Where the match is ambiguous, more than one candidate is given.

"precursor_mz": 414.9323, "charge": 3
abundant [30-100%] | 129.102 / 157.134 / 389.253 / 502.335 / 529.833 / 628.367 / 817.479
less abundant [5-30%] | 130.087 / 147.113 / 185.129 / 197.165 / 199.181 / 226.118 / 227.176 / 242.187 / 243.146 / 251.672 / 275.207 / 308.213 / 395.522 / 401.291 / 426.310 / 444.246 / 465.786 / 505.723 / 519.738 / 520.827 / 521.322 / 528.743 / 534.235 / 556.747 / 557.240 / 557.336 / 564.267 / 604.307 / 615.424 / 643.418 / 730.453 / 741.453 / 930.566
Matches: {"AIKISDLLNKK": "99%"}
Mods: none
Error: +3.5 ppm
Share of listed intensity explained: 79%
Backbone bonds with an ion: 9 of 10
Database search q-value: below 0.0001
Precursor neutral mass: 1241.775 Da
Assignments:
129.10 → y1-H2O
130.09 → y1-NH3
147.11 → y1
157.13 → a2
185.13 → b2
199.18 → internal LL-CO
227.18 → internal LL
242.19 → internal IK
243.15 → internal NK
251.67 → y4^2
275.21 → y2
308.21 → y5^2
389.25 → y3
426.31 → b4
444.25 → internal KISD
465.79 → y8^2
502.34 → y4
520.83 → y9-H2O^2
521.32 → y9-NH3^2
529.83 → y9^2
615.42 → y5
628.37 → b6
730.45 → y6
741.45 → b7
817.48 → y7
930.57 → y8

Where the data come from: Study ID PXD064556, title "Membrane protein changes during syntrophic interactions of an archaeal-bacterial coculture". Species in the dataset: Nitratidesulfovibrio vulgaris str. Hildenborough and Methanococcus maripaludis S2. Sample conditions: treatment: monoculture; material: whole cells; medium: CCMA medium, anaerobic, 37 °C; time: stationary phase. The digesting enzyme was trypsin. How were the spectra acquired? On Orbitrap Exploris 480, using HCD.